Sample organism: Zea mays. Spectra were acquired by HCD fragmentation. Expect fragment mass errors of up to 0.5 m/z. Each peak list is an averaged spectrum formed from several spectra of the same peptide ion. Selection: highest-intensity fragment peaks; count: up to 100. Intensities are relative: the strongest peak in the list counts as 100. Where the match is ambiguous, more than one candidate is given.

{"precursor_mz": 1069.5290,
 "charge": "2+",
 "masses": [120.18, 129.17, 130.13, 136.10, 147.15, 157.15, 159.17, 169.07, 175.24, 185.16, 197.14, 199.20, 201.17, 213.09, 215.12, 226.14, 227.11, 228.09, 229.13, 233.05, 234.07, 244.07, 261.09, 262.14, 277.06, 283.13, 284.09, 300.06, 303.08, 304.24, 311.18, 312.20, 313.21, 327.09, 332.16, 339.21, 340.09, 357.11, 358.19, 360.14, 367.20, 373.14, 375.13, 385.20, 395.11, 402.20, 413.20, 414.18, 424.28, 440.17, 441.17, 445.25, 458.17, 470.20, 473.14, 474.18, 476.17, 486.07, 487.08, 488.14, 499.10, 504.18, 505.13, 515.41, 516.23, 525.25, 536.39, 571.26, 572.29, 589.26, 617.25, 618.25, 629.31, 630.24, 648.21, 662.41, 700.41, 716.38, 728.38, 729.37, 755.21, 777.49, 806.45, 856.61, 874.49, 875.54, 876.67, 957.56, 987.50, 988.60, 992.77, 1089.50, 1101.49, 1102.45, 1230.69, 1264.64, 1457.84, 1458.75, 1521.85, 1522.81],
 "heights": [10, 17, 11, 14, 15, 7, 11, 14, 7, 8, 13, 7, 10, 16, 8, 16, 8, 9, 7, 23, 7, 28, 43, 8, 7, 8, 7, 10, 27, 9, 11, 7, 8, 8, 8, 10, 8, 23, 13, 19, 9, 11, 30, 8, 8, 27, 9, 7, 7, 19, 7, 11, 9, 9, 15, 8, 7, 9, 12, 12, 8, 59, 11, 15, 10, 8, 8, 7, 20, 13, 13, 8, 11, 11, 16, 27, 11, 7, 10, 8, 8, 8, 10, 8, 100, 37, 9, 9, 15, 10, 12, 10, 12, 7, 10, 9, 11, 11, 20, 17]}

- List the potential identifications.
  M(ox)LNEIGSM(ox)ENIPDFIVGVK
Conf.: secure, 99%
Close rivals: none close

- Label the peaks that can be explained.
  120.18 (Imm-F); 129.17 (y1-H2O); 147.15 (y1); 228.09 (y2-H2O); 233.05 (a2); 261.09 (b2); 303.08 (y3); 357.11 (b3-H2O); 375.13 (b3); 385.20 (y4-NH3); 402.20 (y4); 476.17 (a4); 487.08 (b4-NH3); 504.18 (b4); 505.13 (b4 isotope); 515.41 (y5); 589.26 (a5); 617.25 (b5); 662.41 (y6); 777.49 (y7); 856.61 (y8-H2O); 874.49 (y8); 875.54 (y8 isotope); 987.50 (y9); 988.60 (y9 isotope); 1101.49 (y10); 1102.45 (y10 isotope); 1230.69 (y11); 1264.64 (b11); 1521.85 (y14); 1522.81 (y14 isotope)

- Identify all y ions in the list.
  y1, y3, y4, y5, y6, y7, y8, y9, y10, y11 and y14.